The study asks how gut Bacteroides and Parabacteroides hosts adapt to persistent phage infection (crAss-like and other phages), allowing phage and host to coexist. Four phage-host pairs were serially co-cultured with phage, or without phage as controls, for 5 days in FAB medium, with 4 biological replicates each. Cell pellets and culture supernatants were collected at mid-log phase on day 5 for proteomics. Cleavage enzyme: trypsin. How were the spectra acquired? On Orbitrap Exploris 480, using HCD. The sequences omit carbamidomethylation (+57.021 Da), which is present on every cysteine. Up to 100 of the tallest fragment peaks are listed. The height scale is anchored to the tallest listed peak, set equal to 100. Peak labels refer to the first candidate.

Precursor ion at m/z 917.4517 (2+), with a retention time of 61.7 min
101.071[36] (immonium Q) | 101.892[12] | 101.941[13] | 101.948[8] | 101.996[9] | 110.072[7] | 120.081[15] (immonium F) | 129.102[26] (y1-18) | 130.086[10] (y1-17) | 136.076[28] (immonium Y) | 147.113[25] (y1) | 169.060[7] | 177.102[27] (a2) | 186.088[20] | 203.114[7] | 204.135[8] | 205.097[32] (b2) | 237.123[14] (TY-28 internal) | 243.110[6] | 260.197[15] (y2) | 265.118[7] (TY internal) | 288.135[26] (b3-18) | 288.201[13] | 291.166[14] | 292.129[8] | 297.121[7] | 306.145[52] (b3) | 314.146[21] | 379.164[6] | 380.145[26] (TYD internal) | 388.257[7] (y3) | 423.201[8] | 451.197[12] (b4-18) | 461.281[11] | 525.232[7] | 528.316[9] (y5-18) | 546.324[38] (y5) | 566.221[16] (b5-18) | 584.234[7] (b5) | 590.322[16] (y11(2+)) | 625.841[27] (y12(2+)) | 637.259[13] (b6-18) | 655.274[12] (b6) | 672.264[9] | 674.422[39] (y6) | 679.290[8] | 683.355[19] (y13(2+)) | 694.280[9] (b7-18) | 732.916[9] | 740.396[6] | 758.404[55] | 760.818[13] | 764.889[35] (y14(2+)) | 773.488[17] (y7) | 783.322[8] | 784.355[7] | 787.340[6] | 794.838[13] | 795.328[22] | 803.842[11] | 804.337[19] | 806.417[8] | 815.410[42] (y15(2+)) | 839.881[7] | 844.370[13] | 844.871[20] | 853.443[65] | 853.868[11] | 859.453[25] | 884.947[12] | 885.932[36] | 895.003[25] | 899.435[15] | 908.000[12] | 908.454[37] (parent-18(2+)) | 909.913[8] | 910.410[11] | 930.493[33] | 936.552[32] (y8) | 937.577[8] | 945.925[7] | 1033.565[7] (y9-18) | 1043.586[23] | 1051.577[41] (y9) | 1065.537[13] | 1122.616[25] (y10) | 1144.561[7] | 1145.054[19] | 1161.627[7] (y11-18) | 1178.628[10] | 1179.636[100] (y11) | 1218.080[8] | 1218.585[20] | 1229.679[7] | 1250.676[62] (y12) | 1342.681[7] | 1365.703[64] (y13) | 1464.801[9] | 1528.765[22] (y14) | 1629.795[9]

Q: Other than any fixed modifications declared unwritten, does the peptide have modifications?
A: No modification to report.

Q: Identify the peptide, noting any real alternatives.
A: GFTYDAGADYVKGTQLK 0.99

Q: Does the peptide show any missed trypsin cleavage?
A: The enzyme failed to cut after K12, giving a count of 1.

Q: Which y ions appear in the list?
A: y1, y2, y3, y5, y6, y7, y8, y9, y10, y11, y12, y13, y14 and y15.